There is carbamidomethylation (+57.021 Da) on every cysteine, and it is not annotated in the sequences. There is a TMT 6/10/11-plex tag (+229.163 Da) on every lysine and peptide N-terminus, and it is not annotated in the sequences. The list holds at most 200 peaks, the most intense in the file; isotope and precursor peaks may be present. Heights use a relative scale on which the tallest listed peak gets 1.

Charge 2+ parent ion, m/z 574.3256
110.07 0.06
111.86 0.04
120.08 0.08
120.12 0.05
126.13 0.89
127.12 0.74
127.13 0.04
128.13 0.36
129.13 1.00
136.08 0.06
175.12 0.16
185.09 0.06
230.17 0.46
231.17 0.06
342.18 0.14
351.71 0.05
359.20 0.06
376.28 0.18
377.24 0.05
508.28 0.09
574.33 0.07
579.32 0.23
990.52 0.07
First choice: FMAPLPSR
Certainty: 99%
Mods: only the fixed ones
Formula: C50[13C]4H87N12[15N]O12S
Explained intensity: 90%
Backbone bonds with an ion: 5 of 7
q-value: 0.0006
From protein: Protein leg1a (leg1a, A5PF61)
Location: 272-279
Protein's organism: Danio rerio
Precursor neutral mass: 1146.637 Da
Stretches of unproven order: P4-L5, P6-S7
Peak identities: tag reporter 129.13; tag reporter 126.13; tag reporter 127.12; intact tag 230.17; tag reporter 128.13; b3+ 579.32; y1+ 175.12; y3-NH3+ 342.18; b2+ 508.28; imm F 120.08; prec++ 574.33; intact tag isotope 231.17; int PS 185.09; y3+ 359.20; b1+ 377.24; tag reporter 127.13

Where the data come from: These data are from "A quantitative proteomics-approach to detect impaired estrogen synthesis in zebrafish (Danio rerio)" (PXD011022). The origin of the sample is Danio rerio. Sample conditions: material: testis; time: 21 days exposure. Cleavage enzyme: trypsin. The spectra were recorded on Q Exactive.